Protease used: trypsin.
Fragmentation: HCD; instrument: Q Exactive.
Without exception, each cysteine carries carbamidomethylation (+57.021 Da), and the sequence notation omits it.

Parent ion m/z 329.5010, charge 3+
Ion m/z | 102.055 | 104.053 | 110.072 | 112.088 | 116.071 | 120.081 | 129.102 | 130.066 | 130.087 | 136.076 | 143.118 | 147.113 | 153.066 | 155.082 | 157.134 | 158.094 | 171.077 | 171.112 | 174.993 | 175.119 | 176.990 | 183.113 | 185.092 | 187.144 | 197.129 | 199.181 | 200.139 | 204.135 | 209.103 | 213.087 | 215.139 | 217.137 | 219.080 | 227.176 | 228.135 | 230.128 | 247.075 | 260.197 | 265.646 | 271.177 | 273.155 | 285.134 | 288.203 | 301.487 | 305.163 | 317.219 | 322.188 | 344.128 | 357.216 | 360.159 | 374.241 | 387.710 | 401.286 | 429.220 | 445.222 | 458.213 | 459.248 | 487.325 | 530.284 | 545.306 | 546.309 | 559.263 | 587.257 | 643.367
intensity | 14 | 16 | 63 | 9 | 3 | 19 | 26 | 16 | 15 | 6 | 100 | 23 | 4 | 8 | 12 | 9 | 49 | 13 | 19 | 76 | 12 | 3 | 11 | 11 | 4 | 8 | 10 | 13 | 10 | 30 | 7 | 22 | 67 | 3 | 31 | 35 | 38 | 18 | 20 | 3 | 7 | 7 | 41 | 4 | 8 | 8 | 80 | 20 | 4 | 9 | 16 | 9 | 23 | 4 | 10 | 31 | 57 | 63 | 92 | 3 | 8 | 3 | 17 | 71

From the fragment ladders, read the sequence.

For the precursor at m/z 329.5010 in charge state 3+, the neutral mass is 985.481 Da.

y ladder (C-terminus first), start = water + proton (19.018):
y1 175.119: +156.101 = R
y2 322.188: +147.069 = F
y3 459.248: +137.060 = H
y4 530.284: +71.036 = A
y5 643.367: +113.083 = L/I
The whole peptide (MH+) lies 343.12 above the last y ion, matching an unassigned stretch

Start at 1.007 (a proton) and follow the b series from the N-terminus:
b2 213.087: +212.080 = a gap consistent with D + P
b3 344.128: +131.041 = M

From these steps alone: [212.080 Da]MLAHFR. I and L are not distinguished.

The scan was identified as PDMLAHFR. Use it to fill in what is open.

PD accounts for the 212.080 gap (calc. 212.080).
The peptide's calculated mass is 985.480 Da.

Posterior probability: 99%
Labelled peaks:
104.053	imm(M)
110.072	imm(H)
112.088	imm(R-17)
120.081	imm(F)
158.094	y1-17
175.119	y1
185.092	a2
209.103	int. AH
213.087	b2
219.080	int. DM-28
230.128	y3(2+)
247.075	int. DM
265.646	y4(2+)
285.134	int. HF
305.163	y2-17
322.188	y2
344.128	b3
360.159	int. DML
387.710	y6(2+)
445.222	y7(2+)
459.248	y3
530.284	y4
643.367	y5